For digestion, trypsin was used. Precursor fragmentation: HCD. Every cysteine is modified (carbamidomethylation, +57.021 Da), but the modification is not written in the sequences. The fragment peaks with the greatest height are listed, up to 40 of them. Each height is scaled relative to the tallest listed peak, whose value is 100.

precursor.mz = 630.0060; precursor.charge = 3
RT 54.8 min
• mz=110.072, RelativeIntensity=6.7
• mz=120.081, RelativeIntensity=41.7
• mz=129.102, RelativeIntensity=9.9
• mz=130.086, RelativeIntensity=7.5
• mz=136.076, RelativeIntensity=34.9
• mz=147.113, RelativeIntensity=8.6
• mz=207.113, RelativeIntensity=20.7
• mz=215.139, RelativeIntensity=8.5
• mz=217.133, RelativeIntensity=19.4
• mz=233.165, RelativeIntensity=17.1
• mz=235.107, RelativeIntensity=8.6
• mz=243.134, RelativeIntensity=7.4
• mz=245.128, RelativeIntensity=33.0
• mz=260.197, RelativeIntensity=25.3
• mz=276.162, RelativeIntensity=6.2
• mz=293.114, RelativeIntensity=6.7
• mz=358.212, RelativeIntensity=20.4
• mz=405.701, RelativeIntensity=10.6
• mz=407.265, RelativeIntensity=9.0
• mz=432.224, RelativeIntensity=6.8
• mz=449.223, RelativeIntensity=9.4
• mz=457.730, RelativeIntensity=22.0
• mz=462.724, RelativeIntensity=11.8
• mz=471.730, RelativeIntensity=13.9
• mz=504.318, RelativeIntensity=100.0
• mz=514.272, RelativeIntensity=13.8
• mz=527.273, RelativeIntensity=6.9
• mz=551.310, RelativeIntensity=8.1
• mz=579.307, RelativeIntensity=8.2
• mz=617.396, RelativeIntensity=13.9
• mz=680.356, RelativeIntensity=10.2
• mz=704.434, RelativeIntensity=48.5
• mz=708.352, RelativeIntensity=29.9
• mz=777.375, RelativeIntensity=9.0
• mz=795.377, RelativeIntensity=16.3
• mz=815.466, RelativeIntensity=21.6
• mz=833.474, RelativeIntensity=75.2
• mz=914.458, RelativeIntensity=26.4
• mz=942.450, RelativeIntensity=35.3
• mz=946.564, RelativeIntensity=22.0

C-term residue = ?
The residue is lysine (K).

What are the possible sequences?
RKMYESFIESLPFLK, 0.99

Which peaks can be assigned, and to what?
{"F immonium": 120.081, "y1-H2O": 129.102, "y1-NH3": 130.086, "Y immonium": 136.076, "y1": 147.113, "internal-SF-CO": 207.113, "internal-IE-CO": 215.139, "internal-PF-CO": 217.133, "internal-SF": 235.107, "internal-IE": 243.134, "internal-PF": 245.128, "y2": 260.197, "internal-YE": 293.114, "internal-LPF": 358.212, "y3": 407.265, "b7-H2O++": 462.724, "b7++": 471.730, "y4": 504.318, "a4": 551.310, "b4": 579.307, "a5": 680.356, "y6": 704.434, "b5": 708.352, "b6-H2O": 777.375, "b6": 795.377, "y7-H2O": 815.466, "y7": 833.474, "a7": 914.458, "b7": 942.450, "y8": 946.564}

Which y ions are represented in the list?
y1, y2, y3, y4, y6, y7 and y8.

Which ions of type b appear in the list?
b4, b5, b6 and b7.

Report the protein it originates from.
cAMP-dependent protein kinase type II-beta regulatory subunit (PRKAR2B, P31323), residues 264 to 278.